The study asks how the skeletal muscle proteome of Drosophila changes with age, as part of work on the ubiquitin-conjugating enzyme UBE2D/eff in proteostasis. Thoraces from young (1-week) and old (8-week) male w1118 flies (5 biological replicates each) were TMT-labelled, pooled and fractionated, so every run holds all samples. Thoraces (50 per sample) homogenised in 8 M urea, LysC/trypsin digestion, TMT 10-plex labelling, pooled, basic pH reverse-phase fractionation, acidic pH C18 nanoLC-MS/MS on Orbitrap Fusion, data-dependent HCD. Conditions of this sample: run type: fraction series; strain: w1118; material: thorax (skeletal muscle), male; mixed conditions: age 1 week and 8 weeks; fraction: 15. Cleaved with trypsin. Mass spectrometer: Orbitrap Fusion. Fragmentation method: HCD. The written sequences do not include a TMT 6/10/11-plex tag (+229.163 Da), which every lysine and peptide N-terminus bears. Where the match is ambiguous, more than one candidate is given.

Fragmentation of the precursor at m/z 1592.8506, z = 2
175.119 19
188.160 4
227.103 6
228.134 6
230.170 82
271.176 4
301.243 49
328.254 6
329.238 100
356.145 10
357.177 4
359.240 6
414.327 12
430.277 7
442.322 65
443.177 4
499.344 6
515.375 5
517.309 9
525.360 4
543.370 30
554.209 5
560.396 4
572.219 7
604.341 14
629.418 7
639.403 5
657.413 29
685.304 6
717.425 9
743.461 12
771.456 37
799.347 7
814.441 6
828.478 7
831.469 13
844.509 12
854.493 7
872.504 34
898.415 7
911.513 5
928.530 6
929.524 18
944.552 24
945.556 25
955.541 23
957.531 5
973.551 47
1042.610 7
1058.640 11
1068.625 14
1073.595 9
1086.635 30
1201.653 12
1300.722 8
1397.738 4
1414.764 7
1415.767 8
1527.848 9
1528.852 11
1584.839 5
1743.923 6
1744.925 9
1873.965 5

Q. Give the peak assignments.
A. 175.12 y1 +R; 359.24 y3 +AL; 430.28 y4 +A; 517.31 y5 +S; 604.34 y6 +S; 717.43 y7 +L; 831.47 y8 +N; 944.55 y9 +L; 1073.60 y10 +E; 1201.65 y11 +Q; 1300.72 y12 +V; 1414.76 y13 +N; 1527.85 y14 +L; 1743.92 y16 +SE; 329.24 b1 +V; 442.32 b2 +I; 543.37 b3 +T; 657.41 b4 +N; 771.46 b5 +N; 872.50 b6 +T; 973.55 b7 +T; 1086.64 b8 +L; 271.18 y2-NH3; 814.44 y8-NH3; 1397.74 y13-NH3; 525.36 b3-H2O; 639.40 b4-H2O; 854.49 b6-H2O; 955.54 b7-H2O; 1068.63 b8-H2O; 301.24 a1; 414.33 a2; 515.38 a3; 629.42 a4; 743.46 a5; 844.51 a6; 945.56 a7; 1058.64 a8; 227.10 internal PE; 228.13 internal LN; 356.15 internal PEE; 357.18 internal ELN; 443.18 internal PEES; 572.22 internal PEESE; 685.30 internal PEESEL; 230.17 cleaved tag; 1415.77 y13 isotope; 1528.85 y14 isotope; 1744.93 y16 isotope

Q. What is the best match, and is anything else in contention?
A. VITNNTTLPEESELNVQELNLSSAALR
Match confidence: 99%

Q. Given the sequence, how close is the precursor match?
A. Error in ppm: +1.3 (calculated m/z 1592.8486).

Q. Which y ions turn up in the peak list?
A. y1, y3, y4, y5, y6, y7, y8, y9, y10, y11, y12, y13, y14 and y16.

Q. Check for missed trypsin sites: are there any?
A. Zero missed sites.

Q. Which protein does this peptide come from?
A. NADH dehydrogenase [ubiquinone] 1 alpha subcomplex subunit 8 (CG3683-RA, B3DML8), residues 27 to 53 (shared; other genes: 1).